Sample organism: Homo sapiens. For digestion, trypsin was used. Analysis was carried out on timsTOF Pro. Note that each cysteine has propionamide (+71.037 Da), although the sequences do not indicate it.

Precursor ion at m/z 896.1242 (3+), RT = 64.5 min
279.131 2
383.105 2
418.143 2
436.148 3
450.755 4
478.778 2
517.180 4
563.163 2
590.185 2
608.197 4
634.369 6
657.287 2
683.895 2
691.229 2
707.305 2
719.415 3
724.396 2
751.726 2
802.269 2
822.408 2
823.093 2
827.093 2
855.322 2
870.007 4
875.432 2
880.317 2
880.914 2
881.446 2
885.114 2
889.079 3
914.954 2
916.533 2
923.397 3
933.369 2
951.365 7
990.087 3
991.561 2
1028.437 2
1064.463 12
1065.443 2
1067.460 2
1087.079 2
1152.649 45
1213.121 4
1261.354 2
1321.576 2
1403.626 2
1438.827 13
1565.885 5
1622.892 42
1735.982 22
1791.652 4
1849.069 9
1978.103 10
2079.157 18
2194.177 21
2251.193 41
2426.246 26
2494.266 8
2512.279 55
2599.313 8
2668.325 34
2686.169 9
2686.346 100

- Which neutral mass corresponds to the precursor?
  That works out to 2685.351 Da: (m/z − 1.00728) × 3.

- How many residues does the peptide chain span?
  Residues: 26.

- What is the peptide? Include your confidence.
  SSSCGDTELLGQATLPVGSPSRPLSR
Confidence: 99%

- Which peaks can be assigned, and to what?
  2686.346 -> parent, 2512.279 -> b25, 1152.649 -> y11, 1622.892 -> y16, 2251.193 -> y22, 1735.982 -> y17, 2194.177 -> y21, 2079.157 -> y20, 1064.463 -> b10, 1978.103 -> y19, 1849.069 -> y18, 2599.313 -> y25, 2494.266 -> b25-18, 951.365 -> b9, 1565.885 -> y15, 608.197 -> b6, 1213.121 -> b24^2, 719.415 -> y14^2, 436.148 -> b4, 418.143 -> b4-18, 933.369 -> b9-18, 683.895 -> y13^2, 691.229 -> b7-18, 590.185 -> b6-18, 916.533 -> y18-17^2, 1403.626 -> b14-18

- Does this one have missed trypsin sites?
  None present.

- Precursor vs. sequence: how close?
  The theoretical value, m/z 896.1203, yields a relative error of +4.3 ppm.

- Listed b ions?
  b4, b6, b9, b10, b24 and b25.